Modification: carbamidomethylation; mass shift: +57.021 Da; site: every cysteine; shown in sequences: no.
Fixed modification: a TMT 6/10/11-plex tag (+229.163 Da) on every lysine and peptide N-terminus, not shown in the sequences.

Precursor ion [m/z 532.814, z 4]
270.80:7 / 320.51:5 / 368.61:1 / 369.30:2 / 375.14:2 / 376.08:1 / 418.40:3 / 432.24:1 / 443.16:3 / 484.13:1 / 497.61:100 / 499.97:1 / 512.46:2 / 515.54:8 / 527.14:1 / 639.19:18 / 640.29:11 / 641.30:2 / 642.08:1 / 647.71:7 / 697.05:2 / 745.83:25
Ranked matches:
1. NVPVPVYCRPLVEK	90%
Elemental formula: C92[13C]8H164N22[15N]2O24S; Calculated monoisotopic mass: 2127.2280 Da; Intensity explained: 80%; Bond coverage: 4 of 13; Organism: Mus musculus; Observed mass: 2127.227 Da
Peak assignments:
y8^2: 647.71
y10^2: 745.83
y10^3: 497.61
b2: 443.16
b3^2: 270.80
b4: 639.19
b6^2: 418.40

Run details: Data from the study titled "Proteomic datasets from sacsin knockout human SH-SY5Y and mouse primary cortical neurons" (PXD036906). Taxonomy: Mus musculus. Proteins were cut into peptides with trypsin. Peptides were fragmented with CID. Fragment m/z values are accurate only to about 0.5.